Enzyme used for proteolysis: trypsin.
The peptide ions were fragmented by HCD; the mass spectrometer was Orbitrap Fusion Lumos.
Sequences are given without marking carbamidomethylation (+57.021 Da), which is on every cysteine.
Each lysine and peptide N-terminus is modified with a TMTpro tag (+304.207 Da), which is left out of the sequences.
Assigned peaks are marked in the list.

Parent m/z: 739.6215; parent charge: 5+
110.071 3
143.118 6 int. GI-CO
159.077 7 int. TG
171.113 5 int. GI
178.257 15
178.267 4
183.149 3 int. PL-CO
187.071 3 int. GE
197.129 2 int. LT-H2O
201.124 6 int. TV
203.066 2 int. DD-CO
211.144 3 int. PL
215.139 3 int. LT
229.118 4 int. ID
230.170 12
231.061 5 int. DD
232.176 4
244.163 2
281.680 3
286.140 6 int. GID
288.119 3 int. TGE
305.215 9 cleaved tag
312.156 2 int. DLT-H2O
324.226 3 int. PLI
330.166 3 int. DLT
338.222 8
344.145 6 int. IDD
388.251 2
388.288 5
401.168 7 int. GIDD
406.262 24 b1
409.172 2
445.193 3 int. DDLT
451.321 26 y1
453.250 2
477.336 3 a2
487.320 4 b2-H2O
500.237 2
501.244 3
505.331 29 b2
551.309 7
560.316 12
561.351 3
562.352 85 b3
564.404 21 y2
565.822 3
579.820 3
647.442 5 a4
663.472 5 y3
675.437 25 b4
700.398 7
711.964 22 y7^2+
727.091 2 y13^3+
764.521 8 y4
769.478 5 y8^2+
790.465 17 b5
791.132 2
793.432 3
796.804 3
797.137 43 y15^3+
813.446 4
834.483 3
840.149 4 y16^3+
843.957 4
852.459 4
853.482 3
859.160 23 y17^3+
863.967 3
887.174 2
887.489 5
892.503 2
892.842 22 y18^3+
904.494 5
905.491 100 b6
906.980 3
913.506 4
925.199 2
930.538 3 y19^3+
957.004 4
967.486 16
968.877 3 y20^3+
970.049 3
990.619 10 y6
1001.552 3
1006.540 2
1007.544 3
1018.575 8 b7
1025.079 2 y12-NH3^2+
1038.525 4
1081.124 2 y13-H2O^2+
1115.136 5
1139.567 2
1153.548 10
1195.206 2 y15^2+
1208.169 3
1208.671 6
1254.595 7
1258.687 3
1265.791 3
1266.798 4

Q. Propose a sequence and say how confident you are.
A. TVGIDDLTGEPLIQREDDKPETVIK
Estimated probability: 99%

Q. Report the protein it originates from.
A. GTP:AMP phosphotransferase AK3, mitochondrial (Ak3, Q9WTP7), residues 147 to 171.

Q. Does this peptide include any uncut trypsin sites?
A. The count is 1, after R15.